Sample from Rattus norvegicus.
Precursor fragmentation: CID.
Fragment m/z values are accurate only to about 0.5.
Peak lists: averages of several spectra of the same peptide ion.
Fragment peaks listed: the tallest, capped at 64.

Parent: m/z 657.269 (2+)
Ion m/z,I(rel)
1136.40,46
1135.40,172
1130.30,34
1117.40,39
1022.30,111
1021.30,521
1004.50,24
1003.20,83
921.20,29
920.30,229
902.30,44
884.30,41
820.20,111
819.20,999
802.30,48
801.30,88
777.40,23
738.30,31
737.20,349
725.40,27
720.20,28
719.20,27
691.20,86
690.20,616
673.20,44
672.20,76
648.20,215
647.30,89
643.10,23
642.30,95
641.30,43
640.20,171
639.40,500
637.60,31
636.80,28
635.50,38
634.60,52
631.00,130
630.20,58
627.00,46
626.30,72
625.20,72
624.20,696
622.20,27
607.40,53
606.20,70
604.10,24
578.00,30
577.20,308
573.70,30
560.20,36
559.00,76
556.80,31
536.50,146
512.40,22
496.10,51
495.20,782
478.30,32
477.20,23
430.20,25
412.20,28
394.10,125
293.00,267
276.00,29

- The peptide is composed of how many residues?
  Residues: 11.

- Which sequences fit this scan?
  EGQDFLETTNC[Carbamidomethyl] (confidence 99%)

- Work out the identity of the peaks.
  276.00 y2-NH3, 293.00 y2, 394.10 y3, 412.20 b4-H2O, 430.20 b4, 495.20 y4, 496.10 y4 M+1, 577.20 b5, 606.20 y5-H2O, 624.20 y5, 625.20 y5 M+1, 648.20 p-H2O++, 672.20 b6-H2O, 690.20 b6, 691.20 b6 M+1, 719.20 y6-H2O, 720.20 y6-NH3, 737.20 y6, 738.30 y6 M+1, 801.30 b7-H2O, 819.20 b7, 820.20 b7 M+1, 884.30 y7, 902.30 b8-H2O, 920.30 b8, 921.20 b8 M+1, 1021.30 b9, 1022.30 b9 M+1, 1117.40 b10-H2O, 1135.40 b10, 1136.40 b10 M+1

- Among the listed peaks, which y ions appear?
  y2, y3, y4, y5, y6 and y7.

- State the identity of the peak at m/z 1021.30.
  Peak m/z 1021.30 -> b9: the first 9 residues (EGQDFLETT), charge 1+.

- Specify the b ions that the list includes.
  b4, b5, b6, b7, b8, b9 and b10.